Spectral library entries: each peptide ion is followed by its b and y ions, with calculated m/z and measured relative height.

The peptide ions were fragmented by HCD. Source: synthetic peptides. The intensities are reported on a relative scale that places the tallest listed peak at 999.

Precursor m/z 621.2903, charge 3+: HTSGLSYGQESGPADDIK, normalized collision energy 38
147.113	459	y1+
239.114	666	b2+
260.197	771	y2+
292.145	25	b6++
326.146	66	b3+
329.674	203	y6++
358.185	26	y7++
375.224	343	y3+
383.167	261	b4+
402.188	55	b8++
466.222	23	y9++
490.251	358	y4+
496.251	624	b5+
561.288	260	y5+
583.283	999	b6+
658.341	638	y6+
715.362	670	y7+
746.347	278	b7+
802.394	838	y8+
803.368	465	b8+
931.427	434	b9+
931.437	434	y9+
1060.469	30	b10+
1116.517	67	y11+

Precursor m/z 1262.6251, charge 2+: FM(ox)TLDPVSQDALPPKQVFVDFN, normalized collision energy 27
280.129	34	y2+
295.111	150	b2+
395.156	36	y3+
396.159	51	b3+
509.243	99	b4+
624.270	260	b5+
641.293	44	y5+
820.391	164	b7+
907.423	33	b8+
950.994	42	y17++
1190.620	999	y10+
1221.546	48	b11+
1303.704	52	y11+
1334.630	285	b12+

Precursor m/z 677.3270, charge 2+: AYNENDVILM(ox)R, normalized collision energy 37
175.119	785	y1+
235.108	844	b2+
322.154	386	y2+
349.151	307	b3+
435.238	979	y3+
478.193	111	b4+
548.323	999	y4+
647.391	610	y5+
707.263	29	b6+
762.418	386	y6+
876.461	530	y7+
1005.503	272	y8+
1119.546	181	y9+

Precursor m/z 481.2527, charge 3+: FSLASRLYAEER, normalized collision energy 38
175.119	762	y1+
235.108	180	b2+
304.162	636	y2+
504.241	154	y4+
512.265	152	y8++
547.783	556	y9++
604.325	697	y10++
647.841	999	y11++
662.362	55	b6+
667.305	220	y5+
780.389	147	y6+

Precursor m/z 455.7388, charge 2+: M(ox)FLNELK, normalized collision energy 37
147.113	999	y1+
260.197	909	y2+
295.111	193	b2+
389.239	170	y3+
408.195	148	b3+
503.282	654	y4+
616.366	468	y5+
651.281	21	b5+
763.435	131	y6+

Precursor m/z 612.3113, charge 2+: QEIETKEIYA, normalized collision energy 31
253.118	999	y2+
258.108	415	b2+
567.787	96	b9++
623.340	118	y5+
724.388	292	y6+
853.430	154	y7+
858.420	131	b7+
966.514	173	y8+
971.504	153	b8+

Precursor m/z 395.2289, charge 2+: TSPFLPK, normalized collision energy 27
147.113	174	y1+
189.087	401	b2+
244.166	566	y2+
301.189	999	y5++
344.705	69	y6++
357.250	145	y3+
504.318	180	y4+
601.371	829	y5+
688.403	41	y6+

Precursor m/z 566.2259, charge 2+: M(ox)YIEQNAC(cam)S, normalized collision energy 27
106.050	143	y1+
266.081	999	y2+
311.106	275	b2+
337.118	72	y3+
424.190	387	b3+
553.233	226	b4+
681.291	295	b5+
795.334	537	b6+
866.371	730	b7+

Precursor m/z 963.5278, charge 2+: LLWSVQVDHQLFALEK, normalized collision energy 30
147.113	259	y1+
227.175	280	b2+
276.155	390	y2+
389.239	347	y3+
413.255	218	b3+
460.277	398	y4+
500.287	298	b4+
599.355	81	b5+
600.325	58	y10++
603.817	60	b10++
607.345	291	y5+
660.359	80	b11++
664.354	124	y11++
713.888	224	y12++
720.429	175	y6+
727.414	83	b6+
733.893	72	b12++
757.404	458	y13++
769.412	73	b13++
826.482	82	b7+
848.488	175	y7+
850.444	999	y14++
890.475	20	b15++
906.986	181	y15++
941.509	14	b8+
985.547	380	y8+
1078.568	84	b9+
1100.573	559	y9+
1199.642	462	y10+
1206.627	178	b10+
1319.711	177	b11+
1327.700	472	y11+
1426.769	186	y12+
1466.779	165	b12+
1513.801	264	y13+
1537.816	150	b13+
1650.900	108	b14+
1699.880	60	y14+
1779.943	42	b15+

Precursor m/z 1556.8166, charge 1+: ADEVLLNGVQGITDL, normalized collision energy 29
187.071	75	b2+
316.114	299	b3+
348.177	136	y3+
415.182	738	b4+
461.261	68	y4+
528.266	993	b5+
641.350	714	b6+
646.341	825	y6+
745.409	81	y7+
755.393	317	b7+
802.430	235	y8+
812.415	999	b8+
911.483	710	b9+
916.473	370	y9+
1029.557	215	y10+
1039.542	235	b10+
1096.563	664	b11+
1142.642	166	y11+
1209.647	223	b12+